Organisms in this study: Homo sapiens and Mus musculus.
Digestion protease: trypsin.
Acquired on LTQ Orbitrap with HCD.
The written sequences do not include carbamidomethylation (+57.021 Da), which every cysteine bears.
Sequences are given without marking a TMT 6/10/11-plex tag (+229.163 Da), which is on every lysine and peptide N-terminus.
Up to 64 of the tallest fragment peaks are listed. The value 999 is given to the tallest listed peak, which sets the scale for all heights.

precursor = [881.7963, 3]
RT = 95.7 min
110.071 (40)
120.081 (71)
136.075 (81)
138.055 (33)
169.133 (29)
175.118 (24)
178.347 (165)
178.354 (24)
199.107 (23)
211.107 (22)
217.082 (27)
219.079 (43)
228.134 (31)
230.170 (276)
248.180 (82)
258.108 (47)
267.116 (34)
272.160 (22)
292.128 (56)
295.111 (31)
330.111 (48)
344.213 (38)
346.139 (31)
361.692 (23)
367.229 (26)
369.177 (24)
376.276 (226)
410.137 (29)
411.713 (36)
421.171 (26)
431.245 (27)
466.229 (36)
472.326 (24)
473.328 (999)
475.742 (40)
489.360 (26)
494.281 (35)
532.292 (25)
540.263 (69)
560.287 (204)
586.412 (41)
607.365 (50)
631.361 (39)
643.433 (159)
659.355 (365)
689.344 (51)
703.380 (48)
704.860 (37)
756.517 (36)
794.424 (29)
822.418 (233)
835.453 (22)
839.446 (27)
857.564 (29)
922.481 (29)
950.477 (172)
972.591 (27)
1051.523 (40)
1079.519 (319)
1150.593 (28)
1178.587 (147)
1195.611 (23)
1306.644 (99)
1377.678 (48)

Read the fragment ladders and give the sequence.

The precursor m/z of 881.7963 at charge 3+ translates to a neutral mass of 2642.367 Da.

y ladder, starting at 19.018 for water plus a proton, read from the C-terminus:
y1 376.276: +357.258 = K(+229.16)
y2 473.328: +97.052 = P
y3 586.412: +113.084 = L/I
y4 643.433: +57.021 = G
y5 756.517: +113.084 = L/I
y6 857.564: +101.047 = T
y7 972.591: +115.027 = D
Whole peptide (MH+) minus the last y ion: 1670.78 = a gap of unknown composition

b ions: N-terminus first, starting mass one proton (1.007):
b1 344.213: +343.206 = N with the terminal +229.16
b2 431.245: +87.032 = S
b3 560.287: +129.042 = E
b4 659.355: +99.068 = V
b5 822.418: +163.063 = Y
b6 950.477: +128.059 = Q
b7 1079.519: +129.042 = E
b8 1178.587: +99.068 = V
b9 1306.644: +128.057 = Q
b10 1377.678: +71.034 = A

Between the cleavages of b 1377.678 and y 972.591, by the precursor mass: 294.11 = maybe F + M(+15.99), or M + Y; order not shown

Reading, N- to C-terminus: NSEVYQEVQA<gap 294.11>DTLGLPK (unresolved stretches are given as masses). Leu and Ile weigh the same, so both are written L.

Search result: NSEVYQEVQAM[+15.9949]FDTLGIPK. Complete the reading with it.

- M[+15.9949]F: calculated 294.104, observed 294.11
Its calculated mass is 2642.367 Da, and the precursor gives 2642.367.

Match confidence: near certain, 99%
Identified fragments: [(473.328, "y2"), (659.355, "b4"), (1079.519, "b7"), (230.170, "tag ion"), (822.418, "b5"), (376.276, "y1"), (560.287, "b3"), (950.477, "b6"), (643.433, "y4"), (1178.587, "b8"), (1306.644, "b9"), (136.075, "imm. Y"), (120.081, "imm. F"), (292.128, "YQ internal"), (1377.678, "b10"), (258.108, "QE internal"), (219.079, "AM[+15.9949] internal"), (586.412, "y3"), (1051.523, "a7"), (631.361, "a4"), (344.213, "b1"), (756.517, "y5"), (267.116, "M[+15.9949]F-CO internal"), (228.134, "VQ internal"), (295.111, "M[+15.9949]F internal"), (794.424, "a5"), (922.481, "a6"), (410.137, "M[+15.9949]FD internal"), (857.564, "y6"), (1150.593, "y18++"), (217.082, "SE internal"), (972.591, "y7"), (431.245, "b2"), (421.171, "YQE internal"), (532.292, "a3"), (272.160, "TLG internal")]